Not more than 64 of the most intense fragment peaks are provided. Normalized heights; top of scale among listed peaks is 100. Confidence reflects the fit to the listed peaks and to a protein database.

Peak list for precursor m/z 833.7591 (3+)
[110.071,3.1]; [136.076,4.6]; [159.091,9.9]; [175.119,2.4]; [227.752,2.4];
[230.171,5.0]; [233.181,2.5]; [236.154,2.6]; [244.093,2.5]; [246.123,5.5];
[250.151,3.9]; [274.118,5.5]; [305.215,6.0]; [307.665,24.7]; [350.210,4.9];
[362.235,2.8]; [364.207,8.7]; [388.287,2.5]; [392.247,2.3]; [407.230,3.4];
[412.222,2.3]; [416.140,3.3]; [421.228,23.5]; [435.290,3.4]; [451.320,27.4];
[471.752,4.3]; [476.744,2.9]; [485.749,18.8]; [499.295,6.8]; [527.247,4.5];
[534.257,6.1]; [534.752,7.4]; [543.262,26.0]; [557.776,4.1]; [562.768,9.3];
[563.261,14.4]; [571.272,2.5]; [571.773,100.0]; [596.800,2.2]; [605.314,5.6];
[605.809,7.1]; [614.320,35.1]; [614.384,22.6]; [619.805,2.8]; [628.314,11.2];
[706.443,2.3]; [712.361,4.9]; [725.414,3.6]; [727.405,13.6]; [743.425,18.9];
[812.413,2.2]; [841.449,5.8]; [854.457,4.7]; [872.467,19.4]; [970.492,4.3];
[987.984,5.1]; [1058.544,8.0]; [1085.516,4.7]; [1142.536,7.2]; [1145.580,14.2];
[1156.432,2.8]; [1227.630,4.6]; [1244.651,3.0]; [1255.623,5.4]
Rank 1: [TMTpro]-GHDLNEDGLVSWEEYK[TMTpro]
Assignment confidence: firm, 99%
Matched intensity: 88%
Bond coverage: 15 of 15
Taxon: Homo sapiens
Neutral mass: 2498.255 Da
Residues whose order the peaks leave open: none
Assigned peaks:
* 451.320 = y1
* 614.384 = y2
* 743.425 = y3
* 872.467 = y4
* 1058.544 = y5
* 1145.580 = y6
* 1244.651 = y7
* 362.235 = b1
* 499.295 = b2
* 250.151 = b2^2
* 614.320 = b3
* 307.665 = b3^2
* 727.405 = b4
* 364.207 = b4^2
* 841.449 = b5
* 421.228 = b5^2
* 970.492 = b6
* 485.749 = b6^2
* 1085.516 = b7
* 543.262 = b7^2
* 1142.536 = b8
* 571.773 = b8^2
* 1255.623 = b9
* 628.314 = b9^2
* 725.414 = y3-H2O
* 854.457 = y4-H2O
* 1227.630 = y7-NH3
* 412.222 = b5-H2O^2
* 476.744 = b6-H2O^2
* 534.257 = b7-H2O^2
* 534.752 = b7-NH3^2
* 562.768 = b8-H2O^2
* 563.261 = b8-NH3^2
* 619.805 = b9-NH3^2
* 712.361 = b11-H2O^2
* 244.093 = NE internal
* 246.123 = SW-CO internal
* 274.118 = SW internal
* 416.140 = NEDG internal
* 110.071 = imm(H)
* 136.076 = imm(Y)
* 159.091 = imm(W)
* 305.215 = whole tag

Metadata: Source organism: Homo sapiens. The protein sample was treated with trypsin for digestion. Fragmented by HCD.